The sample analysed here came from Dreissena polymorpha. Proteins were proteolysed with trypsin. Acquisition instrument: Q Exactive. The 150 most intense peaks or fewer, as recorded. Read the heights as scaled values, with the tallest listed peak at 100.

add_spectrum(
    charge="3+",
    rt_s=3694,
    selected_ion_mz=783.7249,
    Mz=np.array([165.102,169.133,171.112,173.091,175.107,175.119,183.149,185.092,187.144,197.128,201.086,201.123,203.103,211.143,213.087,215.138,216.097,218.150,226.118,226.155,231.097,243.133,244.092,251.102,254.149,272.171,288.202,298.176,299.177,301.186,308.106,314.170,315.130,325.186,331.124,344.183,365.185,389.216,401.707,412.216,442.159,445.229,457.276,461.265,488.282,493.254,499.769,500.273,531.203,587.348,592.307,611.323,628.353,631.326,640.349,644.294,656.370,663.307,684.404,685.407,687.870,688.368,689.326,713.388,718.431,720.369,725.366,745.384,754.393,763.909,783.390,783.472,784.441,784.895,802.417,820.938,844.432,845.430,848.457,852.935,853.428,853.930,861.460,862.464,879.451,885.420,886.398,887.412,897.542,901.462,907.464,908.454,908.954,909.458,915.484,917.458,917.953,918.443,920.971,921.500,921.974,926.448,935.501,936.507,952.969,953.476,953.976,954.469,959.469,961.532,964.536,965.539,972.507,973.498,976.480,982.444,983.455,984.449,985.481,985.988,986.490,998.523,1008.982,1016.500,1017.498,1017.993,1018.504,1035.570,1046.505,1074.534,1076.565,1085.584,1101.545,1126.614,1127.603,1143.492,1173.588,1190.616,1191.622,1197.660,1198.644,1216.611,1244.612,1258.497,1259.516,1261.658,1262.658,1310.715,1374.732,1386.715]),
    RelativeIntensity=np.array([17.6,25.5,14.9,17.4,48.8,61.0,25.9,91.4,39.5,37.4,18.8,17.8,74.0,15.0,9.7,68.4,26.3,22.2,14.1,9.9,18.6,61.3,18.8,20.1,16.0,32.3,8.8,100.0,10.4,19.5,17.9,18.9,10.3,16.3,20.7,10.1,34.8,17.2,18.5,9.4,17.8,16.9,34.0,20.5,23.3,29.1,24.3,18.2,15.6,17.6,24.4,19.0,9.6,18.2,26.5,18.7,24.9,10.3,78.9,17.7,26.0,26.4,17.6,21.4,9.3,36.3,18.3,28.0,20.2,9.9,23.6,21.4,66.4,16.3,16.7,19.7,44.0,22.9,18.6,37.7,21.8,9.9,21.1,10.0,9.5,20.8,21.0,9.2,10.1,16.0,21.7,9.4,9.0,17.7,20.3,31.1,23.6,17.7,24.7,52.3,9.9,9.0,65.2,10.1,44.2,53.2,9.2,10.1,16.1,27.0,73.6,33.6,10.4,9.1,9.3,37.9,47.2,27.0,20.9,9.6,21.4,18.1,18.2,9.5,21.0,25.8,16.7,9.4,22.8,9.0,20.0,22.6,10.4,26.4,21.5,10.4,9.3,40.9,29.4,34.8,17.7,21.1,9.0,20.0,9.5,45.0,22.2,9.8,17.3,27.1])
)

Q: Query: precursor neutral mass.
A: From (m/z − 1.00728) × 3 we get 2348.153 Da.

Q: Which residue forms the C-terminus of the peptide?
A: Lysine, written K.

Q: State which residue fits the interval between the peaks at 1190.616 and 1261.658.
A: Peak-to-peak difference 71.042; matches alanine (A), residue mass 71.037.

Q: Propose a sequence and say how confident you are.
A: TTLEAENTDLANDLKQVQM(+15.99)AK (0.99)

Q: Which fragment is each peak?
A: 175.107 a2, 185.092 b2-H2O, 201.123 y2-NH3, 203.103 b2, 218.150 y2, 298.176 b3-H2O, 299.177 b3-H2O M+1, 301.186 y3-CH4SO, 314.170 internal LEA, 315.130 internal AEN, 331.124 internal NTD, 344.183 internal TLE, 365.185 y3, 445.229 b4, 592.307 y5, 631.326 y11^2+, 656.370 y6-CH4SO, 687.870 y12^2+, 688.368 y12^2+ M+1, 713.388 y13-CH4SO^2+, 720.369 y6, 745.384 y13^2+, 844.432 y15-NH3^2+, 848.457 y7, 852.935 y15^2+, 908.454 y16-H2O^2+, 908.954 y16-H2O^2+ M+1, 909.458 y16-H2O^2+ M+2, 917.458 y16^2+, 917.953 y16^2+ M+1, 920.971 y17-CH4SO^2+, 952.969 y17^2+, 953.476 y17^2+ M+1, 953.976 y17^2+ M+2, 961.532 y8, 1008.982 y18-NH3^2+, 1017.498 y18^2+, 1017.993 y18^2+ M+1, 1076.565 y9, 1126.614 y10-CH4SO, 1173.588 y10-NH3, 1190.616 y10, 1191.622 y10 M+1, 1197.660 y11-CH4SO, 1244.612 y11-NH3, 1261.658 y11, 1262.658 y11 M+1, 1374.732 y12

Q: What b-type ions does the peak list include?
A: b2 and b4.